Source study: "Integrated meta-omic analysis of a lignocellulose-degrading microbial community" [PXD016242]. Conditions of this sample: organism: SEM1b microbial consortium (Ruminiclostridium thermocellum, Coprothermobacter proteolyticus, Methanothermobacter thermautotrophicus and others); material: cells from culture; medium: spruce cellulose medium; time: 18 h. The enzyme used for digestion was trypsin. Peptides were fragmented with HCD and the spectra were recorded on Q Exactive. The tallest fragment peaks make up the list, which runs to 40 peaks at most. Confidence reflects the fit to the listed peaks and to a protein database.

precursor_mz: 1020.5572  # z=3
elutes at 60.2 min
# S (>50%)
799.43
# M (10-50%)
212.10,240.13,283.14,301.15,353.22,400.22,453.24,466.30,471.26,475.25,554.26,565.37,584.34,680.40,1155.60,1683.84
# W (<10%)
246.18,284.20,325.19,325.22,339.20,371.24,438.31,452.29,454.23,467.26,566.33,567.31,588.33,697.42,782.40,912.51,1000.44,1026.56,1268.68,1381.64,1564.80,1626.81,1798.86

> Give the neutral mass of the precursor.
3058.650 Da, from (m/z − 1.00728) × 3.

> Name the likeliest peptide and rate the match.
NSVVAIIPAAILVDGPC(cam)TIENIPNINDVK
Match probability: 99%

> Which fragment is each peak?
y2	246.18
y4	475.25
y5	588.33
y7	799.43
y8	912.51
y9	1026.56
y10	1155.60
y11	1268.68
y14	1626.81
y15	1683.84
y16	1798.86
b3	301.15
b4	400.22
b5	471.26
b6	584.34
b7	697.42
y7-NH3	782.40
b3-H2O	283.14
b5-H2O	453.24
b5-NH3	454.23
b6-H2O	566.33
b6-NH3	567.31
b7-NH3	680.40
int. PN	212.10
int. PAA	240.13
int. VAI	284.20
int. NIP	325.19
int. IPAA	353.22
int. PAAIL	466.30
int. PNIND	554.26
int. PAAILV	565.37